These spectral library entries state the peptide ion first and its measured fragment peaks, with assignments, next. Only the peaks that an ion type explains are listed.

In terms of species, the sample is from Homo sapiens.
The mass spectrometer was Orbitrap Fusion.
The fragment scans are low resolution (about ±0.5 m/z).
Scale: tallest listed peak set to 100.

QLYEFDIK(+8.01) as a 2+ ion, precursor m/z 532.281
```
[120.05,16] Imm-F
[136.11,100] Imm-Y
[155.06,44] y1
[214.12,26] a2
[224.10,21] b2-H2O
[242.06,9] b2
[250.12,9] y2-H2O
[268.16,62] y2
[383.24,15] y3
[387.18,8] b3-H2O
[516.20,11] b4-H2O
[523.44,19] precursor-H2O^2+
[530.27,19] y4
[641.31,8] y5-H2O
[659.36,26] y5
[660.21,10] y5 13C
[778.30,32] b6-H2O
[822.34,29] y6
[823.38,12] y6 13C
```
Confidence in the match: 0.99

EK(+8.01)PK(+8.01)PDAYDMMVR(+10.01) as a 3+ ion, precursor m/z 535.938
```
[136.06,100] Imm-Y
[167.01,31] y1-H2O
[185.07,86] y1
[248.11,45] b2-H2O
[284.15,41] y2
[415.21,36] y3
[546.28,73] y4
[547.27,21] y4 13C
[554.35,14] y9^2+
[622.33,17] y10^2+
[644.30,17] y5-NH3
[661.29,77] y5
[662.19,22] y5 13C
[824.33,28] y6
[825.35,16] y6 13C
[895.41,29] y7
[896.40,20] y7 13C
[1010.37,16] y8
[1107.40,100] y9
[1108.45,65] y9 13C
```
Confidence in the match: 0.99

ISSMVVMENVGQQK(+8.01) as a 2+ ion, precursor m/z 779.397
```
[155.09,20] y1
[173.07,43] a2
[183.10,22] b2-H2O
[201.06,100] b2
[266.18,14] y2-NH3
[270.09,43] b3-H2O
[283.13,14] y2
[288.12,44] b3
[401.13,31] b4-H2O
[468.22,54] y4
[567.32,19] y5
[681.36,31] y6
[810.36,36] y7
[941.38,77] y8
[942.35,31] y8 13C
[973.40,18] b9-H2O
[1040.45,93] y9
[1041.42,43] y9 13C
[1139.54,31] y10
[1140.57,23] y10 13C
[1357.53,22] y12
[1358.61,21] y12 13C
```
Confidence in the match: 0.99